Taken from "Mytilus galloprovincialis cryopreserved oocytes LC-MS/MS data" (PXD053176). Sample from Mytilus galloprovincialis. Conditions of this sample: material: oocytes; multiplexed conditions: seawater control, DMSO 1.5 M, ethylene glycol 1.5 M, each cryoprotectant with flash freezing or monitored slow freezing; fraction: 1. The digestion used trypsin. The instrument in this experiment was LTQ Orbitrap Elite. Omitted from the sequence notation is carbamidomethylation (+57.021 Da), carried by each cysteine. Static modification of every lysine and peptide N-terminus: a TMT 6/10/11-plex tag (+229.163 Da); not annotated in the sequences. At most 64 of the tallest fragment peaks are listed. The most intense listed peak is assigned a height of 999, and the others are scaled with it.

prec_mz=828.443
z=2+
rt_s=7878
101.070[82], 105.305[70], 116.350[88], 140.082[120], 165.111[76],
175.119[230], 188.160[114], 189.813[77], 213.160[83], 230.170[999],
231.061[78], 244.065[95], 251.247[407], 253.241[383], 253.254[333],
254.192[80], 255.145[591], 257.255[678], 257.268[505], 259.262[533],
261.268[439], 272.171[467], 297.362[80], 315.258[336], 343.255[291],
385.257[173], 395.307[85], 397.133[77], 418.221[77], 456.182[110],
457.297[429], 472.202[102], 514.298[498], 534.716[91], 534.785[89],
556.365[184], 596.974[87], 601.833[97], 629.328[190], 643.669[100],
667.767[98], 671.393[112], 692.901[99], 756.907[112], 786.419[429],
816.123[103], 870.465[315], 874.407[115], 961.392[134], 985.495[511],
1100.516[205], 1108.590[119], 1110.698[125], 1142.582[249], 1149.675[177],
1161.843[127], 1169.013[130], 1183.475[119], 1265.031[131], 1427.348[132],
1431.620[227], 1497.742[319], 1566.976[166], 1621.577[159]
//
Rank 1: INVN(deam)DLQDEIPR
Estimated probability: 0.99
Elemental formula: C68[13C]4H119N18[15N]O25
Intensity explained: 46%
Backbone bonds with an ion: 10 of 11
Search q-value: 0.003
Source protein: Protocadherin Fat 4 (MGAL_10B063064, A0A8B6DLH2)
Protein's organism: Mytilus galloprovincialis
Assignments: 175.119 = y1, 272.171 = y2, 385.257 = y3, 514.298 = y4, 629.328 = y5, 870.465 = y7, 985.495 = y8, 1100.516 = y9, 343.255 = b1, 457.297 = b2, 556.365 = b3, 671.393 = b4, 786.419 = b5, 1142.582 = b8, 255.145 = y2-NH3, 315.258 = a1, 472.202 = int N(deam)DLQ, 101.070 = Q immonium, 230.170 = intact tag